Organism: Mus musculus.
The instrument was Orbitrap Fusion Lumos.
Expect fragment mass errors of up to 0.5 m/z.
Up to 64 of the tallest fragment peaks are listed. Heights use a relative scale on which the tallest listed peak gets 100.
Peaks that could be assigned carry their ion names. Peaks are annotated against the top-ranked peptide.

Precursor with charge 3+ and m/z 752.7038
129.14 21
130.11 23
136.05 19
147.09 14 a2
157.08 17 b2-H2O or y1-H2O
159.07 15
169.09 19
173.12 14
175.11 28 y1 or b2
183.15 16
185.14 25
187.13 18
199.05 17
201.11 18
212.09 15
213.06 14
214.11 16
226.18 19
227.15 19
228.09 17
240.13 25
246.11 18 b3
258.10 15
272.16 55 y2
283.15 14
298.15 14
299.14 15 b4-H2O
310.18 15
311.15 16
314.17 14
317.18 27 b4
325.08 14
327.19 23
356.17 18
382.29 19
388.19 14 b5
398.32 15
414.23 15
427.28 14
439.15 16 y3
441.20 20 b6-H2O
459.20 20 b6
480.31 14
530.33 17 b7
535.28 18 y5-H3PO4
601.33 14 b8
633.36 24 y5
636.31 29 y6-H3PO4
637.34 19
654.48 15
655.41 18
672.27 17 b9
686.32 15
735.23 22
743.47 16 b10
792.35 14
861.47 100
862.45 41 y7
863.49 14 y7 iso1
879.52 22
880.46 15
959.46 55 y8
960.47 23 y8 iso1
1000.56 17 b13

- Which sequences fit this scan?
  {"SSAAAAAAAAAEGALLPQTPPS(+79.97)PR": 0.98}

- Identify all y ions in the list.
  y2, y3, y5, y7 and y8.